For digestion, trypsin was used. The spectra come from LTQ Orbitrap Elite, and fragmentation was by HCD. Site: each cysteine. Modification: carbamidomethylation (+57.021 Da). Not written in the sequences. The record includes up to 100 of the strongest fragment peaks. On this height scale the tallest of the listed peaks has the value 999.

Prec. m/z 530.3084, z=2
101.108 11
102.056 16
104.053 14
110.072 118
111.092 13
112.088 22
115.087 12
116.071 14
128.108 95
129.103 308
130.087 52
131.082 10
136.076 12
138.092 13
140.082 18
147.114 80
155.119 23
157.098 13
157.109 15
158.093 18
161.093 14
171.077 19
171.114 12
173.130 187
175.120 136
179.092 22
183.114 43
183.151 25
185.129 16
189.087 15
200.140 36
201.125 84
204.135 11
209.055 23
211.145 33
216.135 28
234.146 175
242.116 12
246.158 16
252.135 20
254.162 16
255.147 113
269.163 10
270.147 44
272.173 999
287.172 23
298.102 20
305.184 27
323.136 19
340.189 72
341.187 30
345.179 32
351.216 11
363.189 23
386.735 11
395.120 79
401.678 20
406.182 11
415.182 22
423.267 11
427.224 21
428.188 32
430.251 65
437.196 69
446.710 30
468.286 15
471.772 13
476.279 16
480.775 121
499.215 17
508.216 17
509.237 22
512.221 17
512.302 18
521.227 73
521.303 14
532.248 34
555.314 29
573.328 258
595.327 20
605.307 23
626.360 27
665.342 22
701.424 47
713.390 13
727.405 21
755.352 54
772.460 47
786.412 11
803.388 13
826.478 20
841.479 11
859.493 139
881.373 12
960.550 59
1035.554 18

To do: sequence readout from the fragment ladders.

The precursor at m/z 530.3084 with charge 2+ has a neutral mass of 1058.602 Da.

y ladder (C-terminus first), start = water + proton (19.018):
y1 147.114: +128.096 = K
y2 234.146: +87.032 = S
y3 363.189: +129.043 = E
y4 476.279: +113.090 = L/I
y5 573.328: +97.049 = P
y6 701.424: +128.096 = K
y7 772.460: +71.036 = A
y8 859.493: +87.033 = S
y9 960.550: +101.057 = T
Gap from the last y ion to MH+: 99.06 = V

The b-ion series, read from the N-terminus, with a start of 1.007 (one proton):
b2 201.125: +200.118 = a gap, perhaps L/I + S, or T + V
b? 826.478: +625.353 = an unassigned stretch
What remains between the final b ion and the whole peptide (MH+, less water)? 215.12 = a gap, perhaps K + S

The assignment is VTSAKPLESK, and calculation gives its mass as 1058.597 Da. Note that the steps do not separate L from I.

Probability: 99%
Assigned peaks: 147.114 = y1; 234.146 = y2; 363.189 = y3; 476.279 = y4; 573.328 = y5; 701.424 = y6; 351.216 = y6^2+; 772.460 = y7; 386.735 = y7^2+; 859.493 = y8; 430.251 = y8^2+; 960.550 = y9; 480.775 = y9^2+; 201.125 = b2; 826.478 = b8; 129.103 = y1-H2O; 130.087 = y1-NH3; 216.135 = y2-H2O; 345.179 = y3-H2O; 555.314 = y5-H2O; 841.479 = y8-H2O; 471.772 = y9-H2O^2+; 183.114 = b2-H2O; 270.147 = b3-H2O; 341.187 = b4-H2O; 173.130 = a2; 521.303 = precursor-H2O^2+; 269.163 = internal SAK-H2O; 287.172 = internal SAK; 340.189 = internal PLE; 427.224 = internal PLES; 468.286 = internal KPLE; 101.108 = K immonium; 102.056 = E immonium